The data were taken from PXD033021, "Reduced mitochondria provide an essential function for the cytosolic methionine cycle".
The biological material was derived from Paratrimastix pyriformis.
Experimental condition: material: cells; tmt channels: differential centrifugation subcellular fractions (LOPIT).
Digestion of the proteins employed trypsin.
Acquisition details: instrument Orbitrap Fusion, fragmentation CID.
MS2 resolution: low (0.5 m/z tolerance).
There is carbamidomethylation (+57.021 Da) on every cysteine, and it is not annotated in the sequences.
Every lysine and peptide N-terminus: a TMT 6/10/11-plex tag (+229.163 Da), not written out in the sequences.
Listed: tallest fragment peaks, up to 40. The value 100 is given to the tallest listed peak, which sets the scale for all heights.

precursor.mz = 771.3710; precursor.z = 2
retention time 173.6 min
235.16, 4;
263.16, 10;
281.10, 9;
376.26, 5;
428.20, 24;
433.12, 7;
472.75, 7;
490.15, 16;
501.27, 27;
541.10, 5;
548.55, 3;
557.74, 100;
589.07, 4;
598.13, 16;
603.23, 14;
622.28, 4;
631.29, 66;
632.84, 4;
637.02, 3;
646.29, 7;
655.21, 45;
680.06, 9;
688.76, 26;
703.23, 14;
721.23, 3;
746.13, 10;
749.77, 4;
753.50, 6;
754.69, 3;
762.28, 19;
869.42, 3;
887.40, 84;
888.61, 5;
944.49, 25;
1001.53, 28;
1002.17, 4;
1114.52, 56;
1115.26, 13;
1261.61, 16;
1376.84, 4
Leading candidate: EDDGGALGGLFDF - near certain, 99%
PTMs: only the fixed ones | Molecular formula: C66[13C]4H101N14[15N]O24 | Theoretical neutral mass: 1540.7248 Da | Explained intensity: 50% | Protein match: 60S acidic ribosomal protein P1 (PAPYR_11748, A0ABQ8U5K9) | Neutral mass: 1540.727 Da | Cleavage: one end was not made by the enzyme | Order not shown by the fragments: E1-G4, A6-L7, D12-F13
Fragment assignments:
281.10,y2
428.20,y3
598.13,y5
655.21,y6
646.29,b4
703.23,b5
887.40,b7
944.49,b8
1001.53,b9
1114.52,b10
1261.61,b11
263.16,y2-H2O
869.42,b7-H2O
762.28,p-H2O(2+)